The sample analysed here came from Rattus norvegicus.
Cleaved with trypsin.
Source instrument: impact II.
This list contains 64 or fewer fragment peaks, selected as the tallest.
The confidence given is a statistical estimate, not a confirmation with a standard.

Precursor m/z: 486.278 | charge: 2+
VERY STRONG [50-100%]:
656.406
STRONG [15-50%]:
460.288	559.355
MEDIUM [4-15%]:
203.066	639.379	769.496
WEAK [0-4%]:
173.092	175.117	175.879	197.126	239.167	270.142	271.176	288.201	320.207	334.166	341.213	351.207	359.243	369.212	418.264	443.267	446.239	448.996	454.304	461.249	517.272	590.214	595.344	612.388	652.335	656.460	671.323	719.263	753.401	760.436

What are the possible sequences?
SDIPVTAIR
Assignment confidence: 0.99
Alternatives: none close

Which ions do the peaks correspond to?
175.117  y1
288.201  y2
359.243  y3
460.288  y4
559.355  y5
656.406  y6
769.496  y7
203.066  b2
271.176  y2-NH3
443.267  y4-NH3
639.379  y6-NH3
173.092  internal TA
369.212  internal PVTA

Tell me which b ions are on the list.
b2.

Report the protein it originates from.
Dimethylglycine dehydrogenase, mitochondrial (Dmgdh, Q63342), residues 658 to 666.

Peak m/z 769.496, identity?
The ion at m/z 769.496 is y7, corresponding to the last 7 residues (IPVTAIR), charge 1+.

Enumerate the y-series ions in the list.
y1, y2, y3, y4, y5, y6 and y7.